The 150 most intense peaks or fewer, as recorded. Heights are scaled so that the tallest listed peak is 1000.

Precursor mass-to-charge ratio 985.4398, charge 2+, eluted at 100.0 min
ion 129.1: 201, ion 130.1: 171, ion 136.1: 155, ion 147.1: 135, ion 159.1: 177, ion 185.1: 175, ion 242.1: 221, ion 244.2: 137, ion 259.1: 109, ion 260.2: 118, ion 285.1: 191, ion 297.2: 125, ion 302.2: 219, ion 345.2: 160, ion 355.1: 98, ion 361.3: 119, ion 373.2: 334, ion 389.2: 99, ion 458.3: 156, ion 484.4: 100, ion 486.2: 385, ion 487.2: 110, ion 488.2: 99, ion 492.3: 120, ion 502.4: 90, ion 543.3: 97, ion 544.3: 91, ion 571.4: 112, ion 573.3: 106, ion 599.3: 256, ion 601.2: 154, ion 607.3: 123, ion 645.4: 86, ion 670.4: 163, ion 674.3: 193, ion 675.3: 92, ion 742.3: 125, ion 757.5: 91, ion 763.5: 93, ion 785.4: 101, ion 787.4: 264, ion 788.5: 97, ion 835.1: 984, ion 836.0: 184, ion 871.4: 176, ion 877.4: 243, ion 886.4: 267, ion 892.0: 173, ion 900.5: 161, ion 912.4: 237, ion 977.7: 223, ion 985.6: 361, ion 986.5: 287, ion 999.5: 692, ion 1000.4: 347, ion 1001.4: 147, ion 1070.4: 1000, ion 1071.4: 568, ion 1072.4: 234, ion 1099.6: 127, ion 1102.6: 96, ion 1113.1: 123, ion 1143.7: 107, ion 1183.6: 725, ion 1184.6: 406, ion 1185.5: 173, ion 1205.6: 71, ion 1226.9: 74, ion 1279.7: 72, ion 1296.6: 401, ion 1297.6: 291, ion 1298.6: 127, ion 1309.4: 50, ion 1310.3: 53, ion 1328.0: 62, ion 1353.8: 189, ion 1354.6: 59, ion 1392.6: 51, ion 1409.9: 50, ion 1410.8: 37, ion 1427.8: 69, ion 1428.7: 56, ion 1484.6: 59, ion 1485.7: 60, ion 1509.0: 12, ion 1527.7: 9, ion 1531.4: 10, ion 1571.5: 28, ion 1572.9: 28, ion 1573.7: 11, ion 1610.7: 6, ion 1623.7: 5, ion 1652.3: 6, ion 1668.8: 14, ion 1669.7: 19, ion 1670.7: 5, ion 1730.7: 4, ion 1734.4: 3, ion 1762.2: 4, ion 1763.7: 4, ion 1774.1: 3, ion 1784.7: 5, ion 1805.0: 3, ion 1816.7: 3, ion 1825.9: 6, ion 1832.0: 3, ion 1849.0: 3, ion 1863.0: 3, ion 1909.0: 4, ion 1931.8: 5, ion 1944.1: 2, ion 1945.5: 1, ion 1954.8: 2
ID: WDPSGMLLASCSDDMTLK (99%)
PTMs: none
Formula: C83H132N20O29S3
Matched intensity: 53%
Protein match: F-box-like/WD repeat-containing protein TBL1X (Tbl1x, Q9QXE7)
Residues the ladder does not order: W1-D2, P3-S4, C11-D13
Peak assignments:
mz,ion
129.1,y(1)-H2O+
147.1,y(1)+
260.2,y(2)+
285.1,b(2)-NH3+
302.2,b(2)+
361.3,y(3)+
458.3,a(4)+
486.2,b(4)+
487.2,b(4)+ 13C
492.3,y(4)+
543.3,b(5)+
607.3,y(5)+
674.3,b(6)+
675.3,b(6)+ 13C
787.4,b(7)+
788.5,b(7)+ 13C
835.1,y(16)++
900.5,b(8)+
912.4,y(8)+
999.5,y(9)+
1000.4,y(9)+ 13C
1070.4,y(10)+
1071.4,y(10)+ 13C
1183.6,y(11)+
1184.6,y(11)+ 13C
1279.7,y(12)-NH3+
1296.6,y(12)+
1297.6,y(12)+ 13C
1409.9,y(13)-H2O+
1410.8,y(13)-H2O+ 13C
1427.8,y(13)+
1428.7,y(13)+ 13C

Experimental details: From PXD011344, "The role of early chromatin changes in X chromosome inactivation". This sample is of Mus musculus origin. Protease for the digest: trypsin. Note that the data were acquired on Orbitrap Fusion with HCD fragmentation. The fragment scans are low resolution (about ±0.5 m/z).